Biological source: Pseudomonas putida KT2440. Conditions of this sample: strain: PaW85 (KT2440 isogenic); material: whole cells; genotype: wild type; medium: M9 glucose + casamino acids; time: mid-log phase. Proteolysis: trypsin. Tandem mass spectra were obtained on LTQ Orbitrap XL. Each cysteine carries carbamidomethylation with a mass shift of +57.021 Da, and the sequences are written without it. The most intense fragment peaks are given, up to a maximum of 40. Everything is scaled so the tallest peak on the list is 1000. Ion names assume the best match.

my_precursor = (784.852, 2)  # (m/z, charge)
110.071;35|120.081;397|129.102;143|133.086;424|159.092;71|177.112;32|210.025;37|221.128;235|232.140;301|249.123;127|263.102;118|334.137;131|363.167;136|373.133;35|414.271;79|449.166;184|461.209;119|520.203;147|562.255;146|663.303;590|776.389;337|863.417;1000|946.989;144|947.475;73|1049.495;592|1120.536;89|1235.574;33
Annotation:
mz,ion
232.140,y2
461.209,y5
562.255,y6
663.303,y7
776.389,y8
863.417,y9
1049.495,y10
1120.536,y11
1235.574,y12
334.137,b3
449.166,b4
520.203,b5
263.102,int. DF
120.081,immonium F
159.092,immonium W
Rank 1: ADFDAWSITTGGDGR
Probability correct: 0.99
Close rivals: none in contention
PTMs: none | Theoretical neutral mass: 1567.6903 Da | Intensity explained: 74% | From protein: Protein OrfX2/OrfX3/P47 domain-containing protein (PP_2006, Q88LC9) | Protein positions: 107-121 | Protein's organism: Pseudomonas putida | Neutral mass: 1567.689 Da | Residues whose order the peaks leave open: A1-F3, G11-D13, G14-R15